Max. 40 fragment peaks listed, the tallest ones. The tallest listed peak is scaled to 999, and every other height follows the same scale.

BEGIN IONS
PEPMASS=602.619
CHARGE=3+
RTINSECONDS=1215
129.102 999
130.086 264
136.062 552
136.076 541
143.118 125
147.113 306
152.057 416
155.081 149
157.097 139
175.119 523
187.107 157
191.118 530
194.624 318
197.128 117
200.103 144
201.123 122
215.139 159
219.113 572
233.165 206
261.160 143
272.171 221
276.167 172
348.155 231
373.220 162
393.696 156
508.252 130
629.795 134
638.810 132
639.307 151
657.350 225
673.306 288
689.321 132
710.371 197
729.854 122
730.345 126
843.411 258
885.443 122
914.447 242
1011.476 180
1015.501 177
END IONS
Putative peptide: FAELSNETAGEHFTPR (99%)
Modified residues: none; Monoisotopic mass: 1804.8380 Da; Protein: site-specific DNA-methyltransferase (adenine-specific) (CCNA_00656, A0A0H3C6A9); Location: 164-179; Precursor neutral mass: 1804.835 Da; Residues whose order the peaks leave open: F1-A2, N6-E7, H12-F13
Fragment annotation: 175.119 (y1); 272.171 (y2); 373.220 (y3); 657.350 (y5); 393.696 (y6(2+)); 843.411 (y7); 914.447 (y8); 1015.501 (y9); 508.252 (y9(2+)); 629.795 (y11(2+)); 673.306 (y12(2+)); 729.854 (y13(2+)); 219.113 (b2); 348.155 (b3); 191.118 (a2)

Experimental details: Sample source (organism): Caulobacter vibrioides NA1000. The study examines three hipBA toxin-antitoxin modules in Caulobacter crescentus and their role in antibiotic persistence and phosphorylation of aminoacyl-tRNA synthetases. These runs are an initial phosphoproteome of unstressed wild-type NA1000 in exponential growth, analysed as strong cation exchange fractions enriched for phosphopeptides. Cells lysed by pressure disruption, TCA/acetone protein precipitation, Lys-C/trypsin digestion, SCX fractionation, Fe-IMAC phosphopeptide enrichment; nano-LC C18 reversed phase, Q Exactive data-dependent MS/MS, positive mode. Conditions of this sample: strain: NA1000; material: cells; genotype: wild type; time: exponential phase; medium: PYE; extract: SCX fraction, IMAC phosphopeptide enrichment. Digestion protease: trypsin. Peptides were fragmented with HCD and the spectra were recorded on Q Exactive.